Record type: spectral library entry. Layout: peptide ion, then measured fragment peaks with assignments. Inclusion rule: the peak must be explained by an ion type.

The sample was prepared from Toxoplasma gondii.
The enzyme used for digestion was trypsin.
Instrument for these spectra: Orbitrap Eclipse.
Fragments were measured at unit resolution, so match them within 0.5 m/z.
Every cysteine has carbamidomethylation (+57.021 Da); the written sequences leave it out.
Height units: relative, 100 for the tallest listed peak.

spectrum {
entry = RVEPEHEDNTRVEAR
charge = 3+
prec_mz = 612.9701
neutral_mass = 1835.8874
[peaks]
109.99 [9.4] (Imm-H); 157.10 [6.6] (y1-H2O+); 175.17 [17.4] (y1+); 246.26 [31.8] (y2+); 385.33 [12.8] (b3+); 423.26 [31.5] (y7++)
439.23 [6.5] (b7++); 480.90 [12.2] (y8++); 496.75 [9.4] (b8++); 593.38 [14.6] (b5-H2O+); 604.15 [89.4] (b10++); 607.38 [100.0] (precursor-H2O+++)
727.14 [47.4] (y12++); 796.69 [69.0] (b13++); 831.86 [8.9] (b14++ or y14-H2O++); 841.09 [34.8] (y14++); 992.68 [14.0] (b8+)
}
Assignment confidence: 99%

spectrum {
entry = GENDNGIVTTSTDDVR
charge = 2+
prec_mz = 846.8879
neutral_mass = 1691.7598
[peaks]
159.12 [4.2] (a2+); 175.07 [9.2] (y1+); 187.04 [7.3] (b2+); 274.21 [34.5] (y2+); 389.27 [7.3] (y3+); 416.25 [7.9] (b4+)
486.32 [4.0] (y4-H2O+); 513.20 [5.9] (b5-NH3+); 569.18 [5.4] (b6-H2O+); 570.27 [15.4] (b6-NH3+); 571.21 [5.7] (b6-NH3+ 13C); 605.40 [8.2] (y5+)
606.43 [4.2] (y5+ 13C); 672.43 [4.4] (a7+); 682.41 [4.8] (b7-H2O+); 683.39 [8.9] (b7-NH3+); 684.48 [4.0] (b7-NH3+ 13C); 692.47 [19.2] (y6+)
700.42 [5.3] (b7+); 782.53 [4.8] (b8-NH3+); 793.52 [21.6] (y7+); 794.54 [5.1] (y7+ 13C); 876.62 [4.0] (y8-H2O+); 894.55 [74.3] (y8+)
895.55 [23.4] (y8+ 13C); 975.60 [4.4] (y9-H2O+); 993.61 [100.0] (y9+); 994.61 [34.3] (y9+ 13C); 1106.73 [12.2] (y10+); 1107.66 [5.9] (y10+ 13C)
1163.69 [24.2] (y11+); 1164.67 [11.7] (y11+ 13C); 1277.83 [8.5] (y12+); 1278.83 [3.9] (y12+ 13C); 1392.87 [4.7] (y13+)
}
Assignment confidence: 99%

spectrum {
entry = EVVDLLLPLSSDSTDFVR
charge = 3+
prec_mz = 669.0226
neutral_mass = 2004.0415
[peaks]
120.10 [42.7] (Imm-F); 175.16 [35.7] (y1+); 201.16 [46.3] (a2+); 211.16 [47.1] (b2-H2O+ or y3++); 229.16 [37.6] (b2+); 328.17 [28.0] (b3+)
421.29 [35.5] (y3+); 425.27 [49.5] (b4-H2O+); 443.33 [26.9] (b4+); 538.35 [39.0] (b5-H2O+); 540.59 [24.8] (b10++); 556.42 [51.2] (b5+)
612.59 [81.8] (y11++); 637.48 [40.5] (y5+); 641.27 [25.0] (b12++); 724.48 [48.9] (y6+); 782.58 [30.1] (b7+); 839.51 [33.4] (y7+)
926.54 [60.0] (y8+); 1013.56 [100.0] (y9+); 1014.54 [64.9] (y9+ 13C); 1126.64 [30.4] (y10+); 1223.67 [43.4] (y11+); 1224.73 [39.7] (y11+ 13C)
}
Assignment confidence: 99%

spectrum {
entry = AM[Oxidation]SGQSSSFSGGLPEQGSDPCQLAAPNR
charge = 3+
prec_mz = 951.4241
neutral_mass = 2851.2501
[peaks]
175.12 [19.4] (y1+); 386.24 [100.0] (y3+); 387.24 [19.2] (y3+ 13C); 457.27 [67.6] (y4+); 513.84 [28.4] (y9++); 528.35 [36.1] (y5+)
641.37 [23.9] (y6+); 769.55 [19.4] (y7+); 820.57 [52.8] (y15++); 911.61 [8.9] (y8-H2O+); 929.67 [18.2] (y8+); 930.74 [11.7] (y8+ 13C)
945.78 [14.0] (precursor-H2O+++); 986.44 [10.4] (b10+); 1026.63 [82.1] (y9+); 1027.67 [41.4] (y9+ 13C); 1100.55 [9.9] (b12+); 1141.63 [13.0] (y10+)
1213.60 [17.6] (b13+); 1214.63 [12.5] (b13+ 13C); 1228.68 [9.5] (y11+); 1285.69 [23.8] (y12+); 1286.70 [14.2] (y12+ 13C); 1639.83 [10.9] (y15+)
1641.02 [10.2] (y15+ 13C)
}
Assignment confidence: 99%

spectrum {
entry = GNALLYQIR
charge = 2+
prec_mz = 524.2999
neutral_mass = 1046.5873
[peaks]
86.09 [100.0] (Imm-L/I); 136.10 [13.2] (Imm-Y); 155.09 [10.6] (b2-NH3+); 157.11 [15.4] (y1-H2O+); 172.10 [44.5] (b2+); 175.15 [30.9] (y1+)
243.15 [46.2] (b3+); 416.24 [17.8] (y3+); 469.47 [11.4] (b5+); 515.64 [12.0] (precursor-H2O++); 579.38 [99.8] (y4+); 580.35 [32.6] (y4+ 13C)
692.50 [84.5] (y5+); 693.47 [30.3] (y5+ 13C); 805.58 [27.9] (y6+); 806.57 [9.6] (y6+ 13C); 876.61 [16.7] (y7+)
}
Assignment confidence: 99%